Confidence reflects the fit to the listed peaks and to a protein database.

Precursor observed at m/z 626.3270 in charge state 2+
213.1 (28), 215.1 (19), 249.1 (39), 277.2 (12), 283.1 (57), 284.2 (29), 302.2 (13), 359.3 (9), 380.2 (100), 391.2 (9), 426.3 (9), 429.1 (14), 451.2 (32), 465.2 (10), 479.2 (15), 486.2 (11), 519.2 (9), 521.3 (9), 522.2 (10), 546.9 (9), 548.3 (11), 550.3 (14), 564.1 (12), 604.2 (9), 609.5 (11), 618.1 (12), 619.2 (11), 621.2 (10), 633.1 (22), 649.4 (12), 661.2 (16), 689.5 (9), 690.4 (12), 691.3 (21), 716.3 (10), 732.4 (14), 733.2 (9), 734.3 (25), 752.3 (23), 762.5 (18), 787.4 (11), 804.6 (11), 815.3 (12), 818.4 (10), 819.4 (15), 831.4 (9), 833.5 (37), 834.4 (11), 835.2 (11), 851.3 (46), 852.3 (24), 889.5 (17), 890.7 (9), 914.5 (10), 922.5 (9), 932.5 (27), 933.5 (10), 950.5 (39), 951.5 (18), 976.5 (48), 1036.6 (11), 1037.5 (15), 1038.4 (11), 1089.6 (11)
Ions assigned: 787.4 [y8] | 950.5 [y9] | 465.2 [b4] | 522.2 [b5] | 752.3 [b7] | 851.3 [b8] | 734.3 [b7-H2O] | 833.5 [b8-H2O] | 302.2 [y3 or b3] | 932.5 [b9-H2O or y9-H2O] | 834.4 [b8-H2O M+1] | 852.3 [b8 M+1] | 951.5 [y9 M+1]
Peptide: TSLYGDDVVIVA
Certainty: 99%
Mods: none
Calculated monoisotopic mass: 1250.6394 Da
Error: +0.0 ppm
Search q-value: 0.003
Protein's organism: Arabidopsis thaliana
Measured neutral mass: 1250.639 Da
Termini: one end was not made by the enzyme

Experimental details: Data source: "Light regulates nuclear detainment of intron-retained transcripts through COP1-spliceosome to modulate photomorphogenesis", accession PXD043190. Taxon: Arabidopsis thaliana. Sample conditions: genotype: DCS5 overexpression (YFP tag); treatment: immunoprecipitation bait DCS5 (YFP tag). The protein sample was treated with trypsin for digestion. The measurements used Orbitrap Fusion as the mass spectrometer and HCD for fragmentation. Fragment tolerance: 0.5 m/z.